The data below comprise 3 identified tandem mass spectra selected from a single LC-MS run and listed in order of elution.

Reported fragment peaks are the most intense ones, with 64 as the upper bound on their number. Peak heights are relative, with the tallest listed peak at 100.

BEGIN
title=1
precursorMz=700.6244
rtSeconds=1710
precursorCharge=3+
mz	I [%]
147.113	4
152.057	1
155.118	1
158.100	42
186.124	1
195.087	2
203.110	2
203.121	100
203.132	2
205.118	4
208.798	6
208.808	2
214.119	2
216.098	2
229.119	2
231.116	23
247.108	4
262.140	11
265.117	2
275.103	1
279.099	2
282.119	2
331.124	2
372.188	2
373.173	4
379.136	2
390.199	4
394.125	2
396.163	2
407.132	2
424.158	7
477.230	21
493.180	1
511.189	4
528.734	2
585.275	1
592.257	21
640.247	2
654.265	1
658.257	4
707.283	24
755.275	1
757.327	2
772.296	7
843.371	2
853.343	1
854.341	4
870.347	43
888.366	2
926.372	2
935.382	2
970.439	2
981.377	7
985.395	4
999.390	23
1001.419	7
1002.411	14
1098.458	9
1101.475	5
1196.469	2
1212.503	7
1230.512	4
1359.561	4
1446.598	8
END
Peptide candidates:
- MVNN(deam)GHSFNVEYDDSQDK 85%
- MVN(deam)NGHSFNVEYDDSQDK 15%
Monoisotopic mass: 2098.8538 Da
Neutral mass: 2098.851 Da
Peak annotations (top candidate):
147.113  y1
186.124  internal VN-28
195.087  internal GH
203.121  a2
214.119  internal VN
216.098  internal SQ
229.119  internal VE
231.116  b2
262.140  y2
279.099  internal YD
282.119  internal GHS
331.124  internal DSQ
372.188  y3-18
373.173  y3-17
390.199  y3
394.125  internal YDD
424.158  internal NN(deam)GH
477.230  y4
592.257  y5
654.265  b6
707.283  y6
870.347  y7
888.366  b8
926.372  y16-18(2+)
935.382  y16(2+)
981.377  y8-18
999.390  y8
1002.411  b9
1098.458  y9
1101.475  b10
1212.503  y10
1230.512  b11
1359.561  y11
1446.598  y12

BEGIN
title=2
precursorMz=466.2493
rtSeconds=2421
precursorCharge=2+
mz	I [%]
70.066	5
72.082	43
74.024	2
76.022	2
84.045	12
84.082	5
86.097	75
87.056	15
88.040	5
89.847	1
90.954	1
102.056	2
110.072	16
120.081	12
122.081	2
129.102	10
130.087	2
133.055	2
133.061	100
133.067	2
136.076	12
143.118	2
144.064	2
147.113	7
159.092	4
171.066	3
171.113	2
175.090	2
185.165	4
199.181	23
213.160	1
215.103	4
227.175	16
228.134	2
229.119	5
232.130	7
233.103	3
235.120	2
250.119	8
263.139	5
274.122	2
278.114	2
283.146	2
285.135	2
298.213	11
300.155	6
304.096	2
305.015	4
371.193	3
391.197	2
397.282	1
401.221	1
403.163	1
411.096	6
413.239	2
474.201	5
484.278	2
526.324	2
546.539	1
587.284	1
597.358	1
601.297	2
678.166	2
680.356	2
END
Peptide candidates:
- LLAVEACVN 99%
Monoisotopic mass: 930.4845 Da
Neutral mass: 930.484 Da
Peak annotations:
72.082  imm(V)
84.045  imm(E-18)
86.097  imm(L/I)
87.056  imm(N)
102.056  imm(E)
133.061  y1
143.118  internal AV-28
171.113  internal AV
199.181  a2
215.103  y2-17
227.175  b2
229.119  internal VE
232.130  y2
274.122  internal ACV
298.213  b3
300.155  internal AVE
304.096  internal EAC
371.193  internal AVEA
397.282  b4
403.163  internal VEAC
413.239  internal LAVE
526.324  b5
597.358  b6

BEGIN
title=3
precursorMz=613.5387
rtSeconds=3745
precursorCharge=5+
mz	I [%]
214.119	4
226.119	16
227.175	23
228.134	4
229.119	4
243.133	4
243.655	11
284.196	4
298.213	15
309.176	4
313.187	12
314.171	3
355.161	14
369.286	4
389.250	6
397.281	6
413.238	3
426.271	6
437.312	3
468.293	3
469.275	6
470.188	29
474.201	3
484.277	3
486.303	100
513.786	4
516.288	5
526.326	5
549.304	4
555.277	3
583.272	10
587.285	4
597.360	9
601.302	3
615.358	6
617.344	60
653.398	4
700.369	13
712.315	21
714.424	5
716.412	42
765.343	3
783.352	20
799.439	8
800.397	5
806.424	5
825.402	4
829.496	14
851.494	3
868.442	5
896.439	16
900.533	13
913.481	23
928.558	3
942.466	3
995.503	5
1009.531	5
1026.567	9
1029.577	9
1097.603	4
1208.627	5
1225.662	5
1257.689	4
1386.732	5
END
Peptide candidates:
- LLAVEACVNIAQLLPQEDLEALVMPTLR as its M+1 isotope 99%
Monoisotopic mass: 3061.6556 Da
Neutral mass: 3062.657 Da (M+1 peak)
Peak annotations:
214.119  internal VN
226.119  internal PQ
227.175  b2
228.134  internal NI
229.119  internal VE
243.133  internal LE
243.655  y4(2+)
284.196  internal LAV
298.213  b3
309.176  y5(2+)
313.187  internal IAQ
314.171  internal LEA
355.161  internal PQE
369.286  a4
389.250  y3
397.281  b4
413.238  internal LAVE
426.271  internal IAQL
468.293  y4-18
469.275  y4-17
470.188  internal PQED
486.303  y4
526.326  b5
583.272  internal PQEDL
597.360  b6
617.344  y5
700.369  b7
712.315  internal PQEDLE
716.412  y6
799.439  b8
806.424  y14(2+)
829.496  y7
900.533  y8
913.481  b9
1009.531  b10-17
1026.567  b10
1029.577  y9
1097.603  b11
1208.627  b12-17
1225.662  b12
1257.689  y11
1386.732  y12

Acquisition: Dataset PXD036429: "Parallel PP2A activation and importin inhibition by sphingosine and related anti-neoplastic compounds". The analysed material came from Mus musculus. The study identifies protein targets of sphingosine-like anti-cancer compounds (SH-BC-893, FTY720, sphingosine), finding the PP2A scaffold PPP2R1A and several importins. This run belongs to the crosslinking experiments: recombinant PPP2R1A was UV-crosslinked to the photoactivatable probe 893-diazirine and digested with trypsin to map the crosslinked residues. Conditions of this sample: material: recombinant PPP2R1A protein; treatment: 893-diazirine UV crosslinking; dose: 10 µM probe. Proteins were proteolysed with trypsin. Data were collected with HCD fragmentation on Q Exactive HF.